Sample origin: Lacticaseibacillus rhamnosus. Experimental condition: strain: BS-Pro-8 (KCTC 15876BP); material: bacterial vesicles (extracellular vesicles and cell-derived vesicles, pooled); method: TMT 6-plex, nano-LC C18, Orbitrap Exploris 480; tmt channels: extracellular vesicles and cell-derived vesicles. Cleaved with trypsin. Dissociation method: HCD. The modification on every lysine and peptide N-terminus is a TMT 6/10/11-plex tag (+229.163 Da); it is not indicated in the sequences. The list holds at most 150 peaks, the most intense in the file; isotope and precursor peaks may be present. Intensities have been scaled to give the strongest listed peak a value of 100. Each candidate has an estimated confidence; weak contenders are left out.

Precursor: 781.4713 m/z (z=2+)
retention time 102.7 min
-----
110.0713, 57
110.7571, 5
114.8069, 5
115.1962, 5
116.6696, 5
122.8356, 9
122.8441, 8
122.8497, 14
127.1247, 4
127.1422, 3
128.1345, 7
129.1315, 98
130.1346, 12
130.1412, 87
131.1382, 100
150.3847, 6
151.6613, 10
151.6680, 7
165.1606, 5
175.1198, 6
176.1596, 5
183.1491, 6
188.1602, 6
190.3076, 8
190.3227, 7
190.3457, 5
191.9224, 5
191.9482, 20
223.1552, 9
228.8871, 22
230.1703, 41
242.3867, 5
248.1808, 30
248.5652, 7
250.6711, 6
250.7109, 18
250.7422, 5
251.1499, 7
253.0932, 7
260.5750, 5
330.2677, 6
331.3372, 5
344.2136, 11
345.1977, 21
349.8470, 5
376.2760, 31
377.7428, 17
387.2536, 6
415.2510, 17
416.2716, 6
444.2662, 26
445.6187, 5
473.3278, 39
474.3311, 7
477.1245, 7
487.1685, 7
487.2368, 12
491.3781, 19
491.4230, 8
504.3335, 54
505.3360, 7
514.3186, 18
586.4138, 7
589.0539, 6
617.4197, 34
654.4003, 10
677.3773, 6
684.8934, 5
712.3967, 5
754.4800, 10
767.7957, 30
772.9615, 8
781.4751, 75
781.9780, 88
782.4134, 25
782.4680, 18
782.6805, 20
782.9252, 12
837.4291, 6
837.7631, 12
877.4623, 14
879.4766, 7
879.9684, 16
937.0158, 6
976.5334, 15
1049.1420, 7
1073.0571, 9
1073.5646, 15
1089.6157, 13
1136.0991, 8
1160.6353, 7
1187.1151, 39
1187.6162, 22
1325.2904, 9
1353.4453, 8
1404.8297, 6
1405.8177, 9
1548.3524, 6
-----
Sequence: NAVYAEVLPK
Certainty: 0.99
Also possible: none close
Modifications: only the fixed ones; Chemical formula: C67[13C]8H122N14[15N]2O19; Calculated monoisotopic mass: 1560.9281 Da; Error: -0.0 ppm; Taxon: Lacticaseibacillus rhamnosus; Precursor neutral mass: 1560.928 Da; Order not fixed by the main ion series: A5-E6
What each peak is: 131.1382 [tag reporter]; 129.1315 [tag reporter]; 781.9780 [p^2 M+1]; 130.1412 [tag reporter]; 781.4751 [p^2]; 230.1703 [whole tag]; 473.3278 [y2]; 376.2760 [y1]; 514.3186 [b3]; 415.2510 [b2]; 976.5334 [b7]; 877.4623 [b6]; 1089.6157 [b8]; 130.1346 [tag reporter]; 344.2136 [b1]; 772.9615 [p-NH3^2]; 128.1345 [tag reporter]; 474.3311 [y2 M+1]; 586.4138 [y3]; 387.2536 [a2]; 677.3773 [b4]; 127.1247 [tag reporter]